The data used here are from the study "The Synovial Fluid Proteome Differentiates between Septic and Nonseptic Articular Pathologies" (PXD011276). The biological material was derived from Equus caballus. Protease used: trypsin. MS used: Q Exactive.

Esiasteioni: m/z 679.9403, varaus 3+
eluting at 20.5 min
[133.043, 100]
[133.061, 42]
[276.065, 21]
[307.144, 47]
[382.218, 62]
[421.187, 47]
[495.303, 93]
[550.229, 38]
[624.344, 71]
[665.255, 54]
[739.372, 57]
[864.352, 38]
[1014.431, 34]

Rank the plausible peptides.
RGPALEDC[Carbamidomethyl]DC[Carbamidomethyl]AQDENC[Carbamidomethyl]K
Posterior probability: 0.99

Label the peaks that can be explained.
| m/z | ion |
|---|---|
| 133.04 | immonium C(cam) |
| 495.30 | b5 |
| 624.34 | b6 |
| 382.22 | b4 |
| 739.37 | b7 |
| 665.26 | y5 |
| 421.19 | y3 |
| 307.14 | y2 |
| 864.35 | y7 |
| 550.23 | y4 |
| 1014.43 | b9 |
| 276.07 | int. DC[Carbamidomethyl] |

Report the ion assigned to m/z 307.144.
m/z 307.144, ion y2, the last 2 residues (CK), charge 1+.